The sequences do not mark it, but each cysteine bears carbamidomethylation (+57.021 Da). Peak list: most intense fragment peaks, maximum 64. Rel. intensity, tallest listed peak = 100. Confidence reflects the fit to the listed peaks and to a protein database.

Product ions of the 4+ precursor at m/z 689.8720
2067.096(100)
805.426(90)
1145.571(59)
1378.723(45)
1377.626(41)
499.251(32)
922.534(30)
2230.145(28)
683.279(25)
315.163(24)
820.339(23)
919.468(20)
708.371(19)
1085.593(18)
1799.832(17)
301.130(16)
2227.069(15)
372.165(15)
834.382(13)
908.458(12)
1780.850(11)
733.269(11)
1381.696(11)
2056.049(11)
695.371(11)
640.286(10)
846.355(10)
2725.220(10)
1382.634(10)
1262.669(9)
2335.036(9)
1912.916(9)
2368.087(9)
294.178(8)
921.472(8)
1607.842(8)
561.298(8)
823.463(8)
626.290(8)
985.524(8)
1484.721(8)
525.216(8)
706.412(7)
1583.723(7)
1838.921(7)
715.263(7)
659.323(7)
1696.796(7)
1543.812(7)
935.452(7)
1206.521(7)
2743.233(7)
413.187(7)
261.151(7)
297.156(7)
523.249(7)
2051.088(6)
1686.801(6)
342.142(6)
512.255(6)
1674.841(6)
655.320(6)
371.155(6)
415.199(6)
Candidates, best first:
  LVNSLYPEGSKPVKVPENPPSMVFK - 90%
Mods: none
Error: -1.1 ppm
Share of listed intensity explained: 43%
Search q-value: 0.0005
Protein: Transgelin (Tagln, P37804)
Position in protein: 65-89
Residues the ladder does not order: L1-L5, E8-V15, P16-E17, P20-V23, F24-K25
Fragment assignments: 294.178 = y2; 297.156 = y5-18^2; 315.163 = internal NSL; 371.155 = internal PEGS; 413.187 = internal PPSM; 415.199 = internal PSMV; 499.251 = internal PEGSK; 512.255 = internal PPSMV; 659.323 = internal PPSMVF; 708.371 = y6; 805.426 = y7; 919.468 = y8; 985.524 = y18^2; 1145.571 = y10; 2067.096 = y19; 2230.145 = y20

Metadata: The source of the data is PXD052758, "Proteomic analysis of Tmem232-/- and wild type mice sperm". The material is from Mus musculus. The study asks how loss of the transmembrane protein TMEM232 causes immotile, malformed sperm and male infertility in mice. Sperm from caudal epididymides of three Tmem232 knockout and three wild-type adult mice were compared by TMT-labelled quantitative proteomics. Sample details: material: sperm from caudal epididymis; time: 8 weeks old; multiplexed genotypes: Tmem232 knockout and wild type. The digestion used trypsin. The measurements were made on timsTOF Pro. Fragment peaks have been charge-reduced to 1+ wherever their charge could be determined.